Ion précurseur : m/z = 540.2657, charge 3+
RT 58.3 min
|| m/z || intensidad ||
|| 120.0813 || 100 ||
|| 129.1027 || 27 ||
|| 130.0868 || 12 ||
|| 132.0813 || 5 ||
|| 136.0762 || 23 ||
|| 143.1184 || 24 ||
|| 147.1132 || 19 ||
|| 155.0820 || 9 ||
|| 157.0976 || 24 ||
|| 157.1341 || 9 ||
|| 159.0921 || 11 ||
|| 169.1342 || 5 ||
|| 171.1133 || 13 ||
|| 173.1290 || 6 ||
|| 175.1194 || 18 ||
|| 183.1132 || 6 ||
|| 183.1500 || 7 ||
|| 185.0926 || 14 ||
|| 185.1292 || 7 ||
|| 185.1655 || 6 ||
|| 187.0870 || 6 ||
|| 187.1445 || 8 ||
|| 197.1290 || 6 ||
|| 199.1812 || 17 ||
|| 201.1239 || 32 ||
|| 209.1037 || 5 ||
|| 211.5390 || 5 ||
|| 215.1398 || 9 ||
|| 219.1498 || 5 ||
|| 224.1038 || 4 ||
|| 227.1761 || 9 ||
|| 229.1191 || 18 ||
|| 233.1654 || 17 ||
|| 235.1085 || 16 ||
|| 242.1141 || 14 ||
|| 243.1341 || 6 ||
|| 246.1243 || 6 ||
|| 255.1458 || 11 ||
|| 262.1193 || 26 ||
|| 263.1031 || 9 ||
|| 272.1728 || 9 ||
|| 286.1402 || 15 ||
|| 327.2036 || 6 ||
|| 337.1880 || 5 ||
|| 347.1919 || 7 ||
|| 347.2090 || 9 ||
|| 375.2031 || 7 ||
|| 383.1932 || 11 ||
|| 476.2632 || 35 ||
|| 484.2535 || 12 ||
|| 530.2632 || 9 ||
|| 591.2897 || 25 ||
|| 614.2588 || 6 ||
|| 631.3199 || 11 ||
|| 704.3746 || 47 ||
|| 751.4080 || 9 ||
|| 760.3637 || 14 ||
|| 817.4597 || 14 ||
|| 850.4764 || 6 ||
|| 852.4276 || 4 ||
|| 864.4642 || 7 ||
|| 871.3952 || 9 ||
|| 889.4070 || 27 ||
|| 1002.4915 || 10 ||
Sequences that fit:
  SPGIDFIEEFHAEK (99%)
PTMs: none
Elemental formula: C74H107N17O24
Mass error: +4.8 ppm
Explained intensity: 39%
Backbone bonds with an ion: 9 of 13
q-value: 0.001
Neutral mass: 1617.775 Da
Residues the ladder does not order: S1-P2, I4-F6, A12-E13
Peak assignments:
immonium F 120.0813
y1-H2O 129.1027
y1-NH3 130.0868
y1 147.1132
a2 157.0976
b2 185.0926
b3-H2O 224.1038
b3 242.1141
int GID 286.1402
b4-H2O 337.1880
y3 347.1919
int PGID 383.1932
y4 484.2535
int PGIDF 530.2632
y5 631.3199
y6 760.3637
y7-H2O 871.3952
y7 889.4070
y8 1002.4915

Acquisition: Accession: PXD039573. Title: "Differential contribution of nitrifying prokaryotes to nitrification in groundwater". Sample details: material: groundwater filter biomass (0.2 µm); setting: karstic carbonate rock aquifer groundwater; extract: phenol-chloroform protein extract, in-gel tryptic digest. Proteolysis was carried out with trypsin. These are HCD spectra acquired on Q Exactive HF.